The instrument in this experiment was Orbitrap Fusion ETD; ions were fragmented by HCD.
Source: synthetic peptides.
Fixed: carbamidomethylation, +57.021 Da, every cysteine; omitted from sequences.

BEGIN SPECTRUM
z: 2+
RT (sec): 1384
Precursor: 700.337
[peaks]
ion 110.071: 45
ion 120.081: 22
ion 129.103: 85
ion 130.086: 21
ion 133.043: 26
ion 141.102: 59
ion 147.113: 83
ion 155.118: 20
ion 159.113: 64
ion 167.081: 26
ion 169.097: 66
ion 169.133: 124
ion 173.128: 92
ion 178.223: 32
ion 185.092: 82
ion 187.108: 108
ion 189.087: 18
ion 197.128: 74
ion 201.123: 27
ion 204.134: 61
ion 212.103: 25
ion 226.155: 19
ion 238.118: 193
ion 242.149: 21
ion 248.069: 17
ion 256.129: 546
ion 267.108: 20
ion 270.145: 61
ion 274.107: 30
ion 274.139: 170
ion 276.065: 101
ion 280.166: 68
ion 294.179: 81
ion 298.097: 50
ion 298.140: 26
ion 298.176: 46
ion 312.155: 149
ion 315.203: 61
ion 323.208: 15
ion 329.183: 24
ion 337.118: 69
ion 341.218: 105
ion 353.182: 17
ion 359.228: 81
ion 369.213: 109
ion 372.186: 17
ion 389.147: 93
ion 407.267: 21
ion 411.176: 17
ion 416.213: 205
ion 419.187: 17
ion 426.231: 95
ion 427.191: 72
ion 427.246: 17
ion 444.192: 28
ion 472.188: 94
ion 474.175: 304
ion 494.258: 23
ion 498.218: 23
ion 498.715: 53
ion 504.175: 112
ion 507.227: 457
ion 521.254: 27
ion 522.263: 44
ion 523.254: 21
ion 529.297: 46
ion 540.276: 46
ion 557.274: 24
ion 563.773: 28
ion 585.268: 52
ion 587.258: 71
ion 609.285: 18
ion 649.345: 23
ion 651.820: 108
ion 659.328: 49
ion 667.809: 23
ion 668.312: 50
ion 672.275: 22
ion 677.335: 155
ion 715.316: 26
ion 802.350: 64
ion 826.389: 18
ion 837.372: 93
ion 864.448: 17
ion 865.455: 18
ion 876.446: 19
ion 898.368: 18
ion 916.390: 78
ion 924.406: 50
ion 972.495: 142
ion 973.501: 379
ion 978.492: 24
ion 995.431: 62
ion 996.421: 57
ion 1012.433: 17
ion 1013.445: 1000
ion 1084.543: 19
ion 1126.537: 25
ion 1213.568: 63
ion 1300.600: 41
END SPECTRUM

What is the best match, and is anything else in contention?
VSSLPNSQIHCSA
Match confidence: 99%

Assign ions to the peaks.
m/z 110.071: immonium H
m/z 133.043: immonium C(cam)
m/z 159.113: a2
m/z 169.097: b2-18
m/z 173.128: internal-SL-28
m/z 187.108: b2
m/z 201.123: internal-SL
m/z 212.103: internal-PN
m/z 242.149: internal-QI
m/z 248.069: internal-CS
m/z 256.129: b3-18
m/z 274.139: b3
m/z 280.166: internal-SLP-18
m/z 298.097: internal-HC
m/z 298.176: internal-SLP
m/z 329.183: internal-SQI
m/z 337.118: y3
m/z 369.213: b4-18
m/z 411.176: internal-IHC
m/z 427.191: internal-PNSQ
m/z 474.175: y4
m/z 498.218: y9-18(2+)
m/z 498.715: y9-17(2+)
m/z 507.227: y9(2+)
m/z 540.276: internal-PNSQI
m/z 563.773: y10(2+)
m/z 587.258: y5
m/z 677.335: internal-PNSQIH
m/z 715.316: y6
m/z 802.350: y7
m/z 898.368: y8-18
m/z 916.390: y8
m/z 995.431: y9-18
m/z 996.421: y9-17
m/z 1013.445: y9
m/z 1126.537: y10
m/z 1213.568: y11
m/z 1300.600: y12

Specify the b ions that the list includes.
b2 and b3.

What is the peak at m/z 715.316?
The ion y6 accounts for m/z 715.316: the last 6 residues (QIHCSA), charge 1+.